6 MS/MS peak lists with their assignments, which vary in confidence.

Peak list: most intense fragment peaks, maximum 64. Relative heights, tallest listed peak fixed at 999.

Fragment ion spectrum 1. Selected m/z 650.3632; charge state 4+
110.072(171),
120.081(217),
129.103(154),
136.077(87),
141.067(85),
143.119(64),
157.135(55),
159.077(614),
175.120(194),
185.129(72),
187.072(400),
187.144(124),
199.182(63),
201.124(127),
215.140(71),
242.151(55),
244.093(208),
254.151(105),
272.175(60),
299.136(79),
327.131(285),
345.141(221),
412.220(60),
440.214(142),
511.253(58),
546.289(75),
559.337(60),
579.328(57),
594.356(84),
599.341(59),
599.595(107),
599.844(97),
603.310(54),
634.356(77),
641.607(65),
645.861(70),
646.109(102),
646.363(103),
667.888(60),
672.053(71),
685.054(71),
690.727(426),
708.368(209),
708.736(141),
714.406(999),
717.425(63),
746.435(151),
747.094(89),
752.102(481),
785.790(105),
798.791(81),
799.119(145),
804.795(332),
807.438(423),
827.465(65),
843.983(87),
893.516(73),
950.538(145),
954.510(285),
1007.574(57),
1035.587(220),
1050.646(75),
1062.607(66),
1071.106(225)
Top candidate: DAGTIAGLNVLRIIN[+0.9840]EPTAAAIAYGL
Confidence: medium, 70%
Other candidates: DAGTIAGLN[+0.9840]VLRIINEPTAAAIAYGL (very low, 20%)
Ion assignments for the first candidate:
110.072(171) (?),
120.081(217) (?),
129.103(154) (?),
136.077(87) (immonium Y),
141.067(85) (?),
143.119(64) (?),
157.135(55) (?),
159.077(614) (a2),
175.120(194) (?),
185.129(72) (?),
187.072(400) (b2),
187.144(124) (?),
199.182(63) (?),
201.124(127) (?),
215.140(71) (?),
242.151(55) (int IAG),
244.093(208) (b3),
254.151(105) (?),
272.175(60) (?),
299.136(79) (?),
327.131(285) (b4-H2O),
345.141(221) (b4),
412.220(60) (int PTAAA),
440.214(142) (b5-H2O),
511.253(58) (b6-H2O),
546.289(75) (?),
559.337(60) (?),
579.328(57) (?),
594.356(84) (?),
599.341(59) (?),
599.595(107) (?),
599.844(97) (?),
603.310(54) (?),
634.356(77) (?),
641.607(65) (?),
645.861(70) (p-H2O(4+)),
646.109(102) (p-NH3(4+)),
646.363(103) (p-NH3(4+) M+1),
667.888(60) (?),
672.053(71) (?),
685.054(71) (?),
690.727(426) (?),
708.368(209) (?),
708.736(141) (?),
714.406(999) (?),
717.425(63) (?),
746.435(151) (?),
747.094(89) (?),
752.102(481) (?),
785.790(105) (?),
798.791(81) (?),
799.119(145) (?),
804.795(332) (?),
807.438(423) (?),
827.465(65) (?),
843.983(87) (y16(2+)),
893.516(73) (y17(2+)),
950.538(145) (y18(2+)),
954.510(285) (?),
1007.574(57) (?),
1035.587(220) (y20(2+)),
1050.646(75) (?),
1062.607(66) (?),
1071.106(225) (y21(2+))

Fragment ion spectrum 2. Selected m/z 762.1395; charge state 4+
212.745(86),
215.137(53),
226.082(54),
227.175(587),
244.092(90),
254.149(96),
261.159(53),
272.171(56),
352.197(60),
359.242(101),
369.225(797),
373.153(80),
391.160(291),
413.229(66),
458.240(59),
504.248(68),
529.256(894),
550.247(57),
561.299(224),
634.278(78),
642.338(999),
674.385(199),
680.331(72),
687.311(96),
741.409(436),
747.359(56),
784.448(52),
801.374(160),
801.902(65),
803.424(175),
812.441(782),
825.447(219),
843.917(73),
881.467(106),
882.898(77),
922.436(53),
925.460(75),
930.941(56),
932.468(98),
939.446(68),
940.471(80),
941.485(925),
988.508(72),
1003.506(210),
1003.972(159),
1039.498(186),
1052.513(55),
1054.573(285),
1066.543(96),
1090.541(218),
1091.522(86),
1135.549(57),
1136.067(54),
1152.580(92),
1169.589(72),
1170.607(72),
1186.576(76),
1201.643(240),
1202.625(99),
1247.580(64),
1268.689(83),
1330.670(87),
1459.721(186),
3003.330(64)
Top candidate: LLYGTEVHTDTNKIEEFLEAVLC[+57.0215]PPR selected as M+1
Confidence: fairly high, 90%
Mods: carbamidomethylation on C23; Backbone bonds with an ion: 13 of 25
Ion assignments:
212.745(86) (?),
215.137(53) (?),
226.082(54) (?),
227.175(587) (b2),
244.092(90) (?),
254.149(96) (?),
261.159(53) (int FL),
272.171(56) (y2),
352.197(60) (y3-NH3),
359.242(101) (?),
369.225(797) (y3),
373.153(80) (?),
391.160(291) (?),
413.229(66) (?),
458.240(59) (?),
504.248(68) (?),
529.256(894) (y4),
550.247(57) (?),
561.299(224) (?),
634.278(78) (?),
642.338(999) (y5),
674.385(199) (?),
680.331(72) (?),
687.311(96) (?),
741.409(436) (y6),
747.359(56) (?),
784.448(52) (?),
801.374(160) (?),
801.902(65) (?),
803.424(175) (?),
812.441(782) (y7),
825.447(219) (?),
843.917(73) (?),
881.467(106) (?),
882.898(77) (?),
922.436(53) (?),
925.460(75) (?),
930.941(56) (?),
932.468(98) (?),
939.446(68) (?),
940.471(80) (?),
941.485(925) (y8),
988.508(72) (?),
1003.506(210) (?),
1003.972(159) (?),
1039.498(186) (?),
1052.513(55) (b18(2+)),
1054.573(285) (y9),
1066.543(96) (y18(2+)),
1090.541(218) (?),
1091.522(86) (?),
1135.549(57) (?),
1136.067(54) (?),
1152.580(92) (b20(2+)),
1169.589(72) (?),
1170.607(72) (?),
1186.576(76) (?),
1201.643(240) (y10),
1202.625(99) (?),
1247.580(64) (?),
1268.689(83) (?),
1330.670(87) (y11),
1459.721(186) (y12),
3003.330(64) (?)

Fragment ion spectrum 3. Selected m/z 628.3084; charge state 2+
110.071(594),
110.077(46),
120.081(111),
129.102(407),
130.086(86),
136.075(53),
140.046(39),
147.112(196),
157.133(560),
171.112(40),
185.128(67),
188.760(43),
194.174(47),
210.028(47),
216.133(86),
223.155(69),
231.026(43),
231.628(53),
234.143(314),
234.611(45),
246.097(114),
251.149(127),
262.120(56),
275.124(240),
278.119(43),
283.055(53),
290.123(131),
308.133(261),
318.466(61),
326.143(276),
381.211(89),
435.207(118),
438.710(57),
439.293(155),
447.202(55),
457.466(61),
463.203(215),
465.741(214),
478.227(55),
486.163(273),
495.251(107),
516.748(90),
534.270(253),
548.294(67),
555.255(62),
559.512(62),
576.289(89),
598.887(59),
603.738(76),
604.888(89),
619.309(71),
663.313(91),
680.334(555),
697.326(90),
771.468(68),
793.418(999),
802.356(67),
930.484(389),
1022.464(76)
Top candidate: TSHHLGQNFSK
Confidence: high, 99%
Mods: none; Backbone bonds with an ion: 8 of 10
Ion assignments:
110.071(594) (immonium H),
110.077(46) (?),
120.081(111) (immonium F),
129.102(407) (y1-H2O),
130.086(86) (y1-NH3),
136.075(53) (?),
140.046(39) (?),
147.112(196) (y1),
157.133(560) (?),
171.112(40) (int LG),
185.128(67) (?),
188.760(43) (?),
194.174(47) (?),
210.028(47) (?),
216.133(86) (y2-H2O),
223.155(69) (int HL-CO),
231.026(43) (?),
231.628(53) (?),
234.143(314) (y2),
234.611(45) (?),
246.097(114) (?),
251.149(127) (int HL),
262.120(56) (?),
275.124(240) (int HH),
278.119(43) (?),
283.055(53) (?),
290.123(131) (?),
308.133(261) (b3-H2O),
318.466(61) (?),
326.143(276) (b3),
381.211(89) (y3),
435.207(118) (a4),
438.710(57) (?),
439.293(155) (?),
447.202(55) (?),
457.466(61) (?),
463.203(215) (b4),
465.741(214) (y8(2+)),
478.227(55) (y4-NH3),
486.163(273) (?),
495.251(107) (y4),
516.748(90) (?),
534.270(253) (y9(2+)),
548.294(67) (a5),
555.255(62) (b10(2+)),
559.512(62) (?),
576.289(89) (b5),
598.887(59) (?),
603.738(76) (?),
604.888(89) (?),
619.309(71) (p-H2O(2+)),
663.313(91) (y6-NH3),
680.334(555) (y6),
697.326(90) (?),
771.468(68) (?),
793.418(999) (y7),
802.356(67) (?),
930.484(389) (y8),
1022.464(76) (b9)

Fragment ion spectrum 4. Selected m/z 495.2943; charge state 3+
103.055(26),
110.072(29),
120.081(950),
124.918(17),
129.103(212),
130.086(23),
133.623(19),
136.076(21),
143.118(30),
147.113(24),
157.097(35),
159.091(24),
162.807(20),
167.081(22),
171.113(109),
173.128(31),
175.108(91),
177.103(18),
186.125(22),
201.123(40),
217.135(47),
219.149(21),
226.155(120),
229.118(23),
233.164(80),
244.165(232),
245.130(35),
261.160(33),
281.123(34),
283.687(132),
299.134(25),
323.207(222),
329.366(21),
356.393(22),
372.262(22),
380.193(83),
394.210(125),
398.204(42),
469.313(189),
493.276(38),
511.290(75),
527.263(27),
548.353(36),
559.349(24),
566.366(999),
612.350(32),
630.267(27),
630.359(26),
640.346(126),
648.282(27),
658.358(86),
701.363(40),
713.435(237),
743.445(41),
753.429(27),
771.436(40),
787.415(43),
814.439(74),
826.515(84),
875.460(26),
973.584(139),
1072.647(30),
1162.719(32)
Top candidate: VAGPSVFLFPPKPK
Confidence: high, 99%
Mods: none; Backbone bonds with an ion: 10 of 13
Ion assignments:
103.055(26) (?),
110.072(29) (?),
120.081(950) (immonium F),
124.918(17) (?),
129.103(212) (y1-H2O),
130.086(23) (y1-NH3),
133.623(19) (?),
136.076(21) (?),
143.118(30) (a2),
147.113(24) (y1),
157.097(35) (?),
159.091(24) (?),
162.807(20) (?),
167.081(22) (?),
171.113(109) (b2),
173.128(31) (?),
175.108(91) (?),
177.103(18) (?),
186.125(22) (?),
201.123(40) (?),
217.135(47) (int FP-CO),
219.149(21) (?),
226.155(120) (y2-H2O),
229.118(23) (?),
233.164(80) (int FL-CO),
244.165(232) (y2),
245.130(35) (int FP),
261.160(33) (int FL),
281.123(34) (?),
283.687(132) (y5(2+)),
299.134(25) (?),
323.207(222) (int PPK),
329.366(21) (?),
356.393(22) (?),
372.262(22) (y3),
380.193(83) (?),
394.210(125) (b5-H2O),
398.204(42) (?),
469.313(189) (y4),
493.276(38) (b6-H2O),
511.290(75) (b6),
527.263(27) (?),
548.353(36) (?),
559.349(24) (?),
566.366(999) (y5),
612.350(32) (b12-NH3(2+)),
630.267(27) (?),
630.359(26) (a7),
640.346(126) (b7-H2O),
648.282(27) (?),
658.358(86) (b7),
701.363(40) (?),
713.435(237) (y6),
743.445(41) (a8),
753.429(27) (b8-H2O),
771.436(40) (b8),
787.415(43) (?),
814.439(74) (?),
826.515(84) (y7),
875.460(26) (?),
973.584(139) (y8),
1072.647(30) (y9),
1162.719(32) (?)

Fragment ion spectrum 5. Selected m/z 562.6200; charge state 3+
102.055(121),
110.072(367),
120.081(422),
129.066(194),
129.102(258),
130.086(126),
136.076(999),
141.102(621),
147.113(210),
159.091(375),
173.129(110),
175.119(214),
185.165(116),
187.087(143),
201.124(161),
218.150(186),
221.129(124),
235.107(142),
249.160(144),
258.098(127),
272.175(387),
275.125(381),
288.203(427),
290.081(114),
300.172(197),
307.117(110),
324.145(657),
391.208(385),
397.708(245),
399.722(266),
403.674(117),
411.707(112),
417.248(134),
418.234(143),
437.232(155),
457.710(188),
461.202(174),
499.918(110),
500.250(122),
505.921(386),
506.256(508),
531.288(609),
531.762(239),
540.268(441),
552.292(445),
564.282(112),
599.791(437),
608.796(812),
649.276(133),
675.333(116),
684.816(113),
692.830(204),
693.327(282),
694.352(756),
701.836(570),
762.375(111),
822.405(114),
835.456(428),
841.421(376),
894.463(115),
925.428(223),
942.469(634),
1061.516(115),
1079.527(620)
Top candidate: [+42.0106]-KIWHHTFYNELR
Confidence: fairly high, 85%
Other candidates: K[+42.0106]IWHHTFYNELR (very low, 5%)
Mods: acetylation on the N-terminus; Backbone bonds with an ion: 11 of 11
Ion assignments for the first candidate:
102.055(121) (immonium E),
110.072(367) (immonium H),
120.081(422) (immonium F),
129.066(194) (?),
129.102(258) (?),
130.086(126) (?),
136.076(999) (immonium Y),
141.102(621) (?),
147.113(210) (?),
159.091(375) (immonium W),
173.129(110) (?),
175.119(214) (y1),
185.165(116) (?),
187.087(143) (?),
201.124(161) (?),
218.150(186) (?),
221.129(124) (?),
235.107(142) (?),
249.160(144) (?),
258.098(127) (?),
272.175(387) (int IW-CO),
275.125(381) (int HH),
288.203(427) (y2),
290.081(114) (?),
300.172(197) (int IW),
307.117(110) (?),
324.145(657) (int WH),
391.208(385) (?),
397.708(245) (?),
399.722(266) (?),
403.674(117) (?),
411.707(112) (?),
417.248(134) (y3),
418.234(143) (?),
437.232(155) (int IWH),
457.710(188) (?),
461.202(174) (int WHH),
499.918(110) (?),
500.250(122) (?),
505.921(386) (y11(3+)),
506.256(508) (y11(3+) M+1),
531.288(609) (y4),
531.762(239) (?),
540.268(441) (y8(2+)),
552.292(445) (?),
564.282(112) (?),
599.791(437) (y9-H2O(2+)),
608.796(812) (y9(2+)),
649.276(133) (?),
675.333(116) (?),
684.816(113) (?),
692.830(204) (y10-H2O(2+)),
693.327(282) (y10-NH3(2+)),
694.352(756) (y5),
701.836(570) (y10(2+)),
762.375(111) (?),
822.405(114) (?),
835.456(428) (?),
841.421(376) (y6),
894.463(115) (?),
925.428(223) (?),
942.469(634) (y7),
1061.516(115) (y8-H2O),
1079.527(620) (y8)

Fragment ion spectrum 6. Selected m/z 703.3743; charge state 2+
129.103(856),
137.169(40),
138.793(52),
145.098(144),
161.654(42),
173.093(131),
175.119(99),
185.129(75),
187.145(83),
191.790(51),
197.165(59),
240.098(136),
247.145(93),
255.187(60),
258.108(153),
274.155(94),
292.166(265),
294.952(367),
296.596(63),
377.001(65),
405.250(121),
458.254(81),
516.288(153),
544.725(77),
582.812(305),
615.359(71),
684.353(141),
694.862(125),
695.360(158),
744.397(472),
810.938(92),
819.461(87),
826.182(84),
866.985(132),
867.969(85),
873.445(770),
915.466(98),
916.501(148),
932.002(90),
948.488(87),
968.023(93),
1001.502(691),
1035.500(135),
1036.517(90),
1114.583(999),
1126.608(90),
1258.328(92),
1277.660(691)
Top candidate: KYLQEEVNINR
Confidence: high, 99%
Mods: none; Backbone bonds with an ion: 8 of 10
Ion assignments:
129.103(856) (?),
137.169(40) (?),
138.793(52) (?),
145.098(144) (?),
161.654(42) (?),
173.093(131) (?),
175.119(99) (y1),
185.129(75) (?),
187.145(83) (?),
191.790(51) (?),
197.165(59) (?),
240.098(136) (int QE-H2O),
247.145(93) (?),
255.187(60) (?),
258.108(153) (int QE),
274.155(94) (b2-H2O),
292.166(265) (b2),
294.952(367) (?),
296.596(63) (?),
377.001(65) (?),
405.250(121) (b3),
458.254(81) (?),
516.288(153) (y4),
544.725(77) (?),
582.812(305) (?),
615.359(71) (y5),
684.353(141) (?),
694.862(125) (p-NH3(2+)),
695.360(158) (p-NH3(2+) M+1),
744.397(472) (y6),
810.938(92) (?),
819.461(87) (?),
826.182(84) (?),
866.985(132) (?),
867.969(85) (?),
873.445(770) (y7),
915.466(98) (?),
916.501(148) (?),
932.002(90) (?),
948.488(87) (?),
968.023(93) (?),
1001.502(691) (y8),
1035.500(135) (?),
1036.517(90) (?),
1114.583(999) (y9),
1126.608(90) (?),
1258.328(92) (?),
1277.660(691) (y10)

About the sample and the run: The sample was taken from Homo sapiens. Fragmentation type: HCD.